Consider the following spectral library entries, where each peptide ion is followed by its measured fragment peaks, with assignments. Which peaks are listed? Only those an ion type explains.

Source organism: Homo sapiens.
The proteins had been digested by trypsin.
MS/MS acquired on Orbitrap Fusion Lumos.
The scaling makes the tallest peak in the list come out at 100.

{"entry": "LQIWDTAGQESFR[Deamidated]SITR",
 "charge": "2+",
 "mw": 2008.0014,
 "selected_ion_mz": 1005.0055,
 "mz": [159.092, 175.118, 214.155, 225.123, 242.150, 272.174, 276.167, 300.171, 302.112, 355.234, 385.153, 389.247, 403.161, 415.198, 476.283, 541.316, 633.365, 656.340, 780.439, 828.420, 850.442, 867.464, 979.485, 996.513, 1107.546, 1124.584, 1164.570, 1181.592, 1235.598, 1252.632, 1336.653, 1353.682, 1451.684, 1468.709, 1637.765, 1654.789],
 "intensity": [6, 12, 6, 17, 100, 4, 11, 5, 5, 26, 4, 5, 4, 8, 20, 5, 6, 5, 6, 4, 5, 19, 5, 18, 6, 8, 18, 40, 10, 19, 13, 25, 15, 25, 15, 22],
 "ion": ["imm(W)", "y1", "a2", "b2-17", "b2", "internal-IW-28", "y2", "internal-IW", "internal-WD", "b3", "internal-WDT-18", "y3", "internal-WDT", "internal-IWD", "y4", "b4", "y5", "b5", "y6", "b7", "y7-17", "y7", "y8-17", "y8", "y9-17", "y9", "y10-17", "y10", "y11-17", "y11", "y12-17", "y12", "y13-17", "y13", "y14-17", "y14"]}
Assignment confidence: 0.90